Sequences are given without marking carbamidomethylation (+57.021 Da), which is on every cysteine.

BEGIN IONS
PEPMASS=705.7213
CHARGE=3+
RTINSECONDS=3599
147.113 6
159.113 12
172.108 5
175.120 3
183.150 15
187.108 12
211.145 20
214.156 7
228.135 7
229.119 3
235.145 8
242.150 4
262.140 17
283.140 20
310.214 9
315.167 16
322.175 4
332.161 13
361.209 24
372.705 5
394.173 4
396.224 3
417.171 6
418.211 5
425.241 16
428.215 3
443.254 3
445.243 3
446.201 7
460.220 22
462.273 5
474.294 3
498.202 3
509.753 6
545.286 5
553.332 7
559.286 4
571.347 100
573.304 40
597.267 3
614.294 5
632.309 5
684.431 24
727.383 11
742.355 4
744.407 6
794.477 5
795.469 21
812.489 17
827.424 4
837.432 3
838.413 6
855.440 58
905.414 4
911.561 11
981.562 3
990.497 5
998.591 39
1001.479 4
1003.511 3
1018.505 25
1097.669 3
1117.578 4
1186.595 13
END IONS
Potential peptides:
- LPSFQPGQYVSVQIPIVDK	0.98
PTMs: none; Monoisotopic mass: 2114.1412 Da; Error: +0.4 ppm; Neutral mass: 2114.142 Da; Residues the ladder does not order: L1-P2, S3-F4, P6-G7
Fragment matches: {"y1": 147.113, "int VS-CO": 159.113, "a2": 183.150, "int VS": 187.108, "b2": 211.145, "int QI-CO": 214.156, "int VQ": 228.135, "int QI": 242.150, "y2": 262.140, "int QPG": 283.140, "int PIV": 310.214, "int SVQ": 315.167, "int PSF": 332.161, "y3": 361.209, "int PIVD": 425.241, "b4": 445.243, "int PGQY": 446.201, "int PSFQ": 460.220, "y4": 474.294, "y5-H2O": 553.332, "y5": 571.347, "b5": 573.304, "int PSFQPG": 614.294, "int PGQYVS": 632.309, "y6": 684.431, "b7": 727.383, "y7-H2O": 794.477, "y7-NH3": 795.469, "y7": 812.489, "b8-H2O": 837.432, "b8-NH3": 838.413, "b8": 855.440, "y8": 911.561, "y9-NH3": 981.562, "y9": 998.591, "b9-NH3": 1001.479, "b9": 1018.505, "y10": 1097.669, "b10": 1117.578, "b11-H2O": 1186.595}

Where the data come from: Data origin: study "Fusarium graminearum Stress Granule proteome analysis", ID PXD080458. Species of origin: Fusarium graminearum. Sample conditions: extract: stress granule-enriched fraction. Protein cleavage by trypsin. Recorded on Q Exactive.